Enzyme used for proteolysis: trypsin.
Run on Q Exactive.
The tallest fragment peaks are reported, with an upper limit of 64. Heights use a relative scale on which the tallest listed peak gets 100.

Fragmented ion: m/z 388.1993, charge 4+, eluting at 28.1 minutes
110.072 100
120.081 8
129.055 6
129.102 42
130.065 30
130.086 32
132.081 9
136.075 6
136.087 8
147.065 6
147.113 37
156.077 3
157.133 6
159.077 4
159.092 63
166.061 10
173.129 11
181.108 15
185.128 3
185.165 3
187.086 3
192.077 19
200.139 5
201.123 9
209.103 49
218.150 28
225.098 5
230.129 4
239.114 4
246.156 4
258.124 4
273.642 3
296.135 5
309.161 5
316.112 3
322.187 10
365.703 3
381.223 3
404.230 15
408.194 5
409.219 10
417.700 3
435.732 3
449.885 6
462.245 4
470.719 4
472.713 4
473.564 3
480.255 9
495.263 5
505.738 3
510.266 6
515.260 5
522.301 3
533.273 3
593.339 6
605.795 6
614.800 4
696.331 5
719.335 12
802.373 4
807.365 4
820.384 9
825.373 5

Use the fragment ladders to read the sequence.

The 4+ precursor at m/z 388.1993 corresponds to a neutral mass of 1548.768 Da.

y-ion ladder, read starting at the C-terminus, from H2O plus a proton (19.018):
y1 147.113: +128.095 = K
y2 218.150: +71.037 = A
y3 404.230: +186.080 = W
y4 533.273: +129.043 = E
y? 719.335: +186.062 = perhaps W, or A + D, or E + G (order unknown)
y? 820.384: +101.049 = T
Between the last y ion and the whole peptide (MH+): 729.39 = a gap that this step does not resolve

Take a proton (1.007) as the start and read the b series from the N-terminus:
b2 185.128: +184.121 = perhaps A + L/I (order unknown)
b3 322.187: +137.059 = H
b4 409.219: +87.032 = S
b5 522.301: +113.082 = L/I
b6 593.339: +71.038 = A

The complement of y 820.384 lies 137.06 from b 593.339: H

Combined: <gap 184.121>HSLAHT<gap 186.062>EWAK. These steps give only the mass of each gap. Any L could be I.

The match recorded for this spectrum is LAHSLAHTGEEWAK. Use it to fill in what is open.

184.121 Da is LA, whose residues add up to 184.121.
186.062 Da is GE, whose residues add up to 186.064.
Calculated mass 1548.768 Da; observed 1548.768 Da.

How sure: firm, 99%
Labelled peaks:
  110.072 immonium H
  129.102 y1-H2O
  130.086 y1-NH3
  147.113 y1
  157.133 a2
  159.077 internal-TG
  159.092 immonium W
  181.108 internal-AH-CO
  185.128 b2
  200.139 y2-H2O
  201.123 y2-NH3
  209.103 internal-AH
  218.150 y2
  225.098 internal-HS
  230.129 internal-WA-CO
  239.114 internal-HT
  258.124 internal-WA
  296.135 internal-AHS
  316.112 internal-GEE
  322.187 b3
  365.703 b7 2+
  381.223 a4
  404.230 y3
  409.219 b4
  435.732 b9-H2O 2+
  505.738 y9-H2O 2+
  515.260 y4-H2O
  522.301 b5
  533.273 y4
  593.339 b6
  605.795 y11-H2O 2+
  614.800 y11 2+
  719.335 y6
  802.373 y7-H2O
  820.384 y7